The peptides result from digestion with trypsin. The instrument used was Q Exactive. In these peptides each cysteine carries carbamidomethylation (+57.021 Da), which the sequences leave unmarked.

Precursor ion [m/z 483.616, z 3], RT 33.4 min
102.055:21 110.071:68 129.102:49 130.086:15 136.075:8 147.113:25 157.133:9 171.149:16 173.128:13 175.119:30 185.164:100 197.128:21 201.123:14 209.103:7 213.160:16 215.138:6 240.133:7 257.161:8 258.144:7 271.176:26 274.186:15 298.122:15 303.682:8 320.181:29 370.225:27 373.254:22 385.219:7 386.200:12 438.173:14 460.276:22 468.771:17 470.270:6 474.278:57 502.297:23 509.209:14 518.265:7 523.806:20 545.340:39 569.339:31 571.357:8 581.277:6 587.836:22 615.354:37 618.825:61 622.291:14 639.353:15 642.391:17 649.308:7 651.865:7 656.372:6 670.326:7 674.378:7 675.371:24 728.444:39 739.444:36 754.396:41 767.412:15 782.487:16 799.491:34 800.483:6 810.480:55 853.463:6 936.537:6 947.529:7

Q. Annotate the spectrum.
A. 147.113 y1, 502.297 y4, 639.353 y5, 320.181 y5^2+, 767.412 y7, 470.270 b4, 569.339 b5, 739.444 b7, 370.225 b7^2+, 810.480 b8, 474.278 b9^2+, 523.806 b10^2+, 587.836 b11^2+, 651.865 b12^2+, 129.102 y1-H2O, 130.086 y1-NH3, 257.161 y2-H2O, 258.144 y2-NH3, 385.219 y3-H2O, 386.200 y3-NH3, 157.133 a2, 782.487 a8, 102.055 imm. E, 110.071 imm. H

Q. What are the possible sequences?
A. ALREVLGAHVQQK - secure

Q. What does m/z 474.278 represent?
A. m/z 474.278 = b9^2+; the first 9 residues (ALREVLGAH), charge 2+.

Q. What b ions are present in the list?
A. b4, b5, b7, b8, b9, b10, b11 and b12.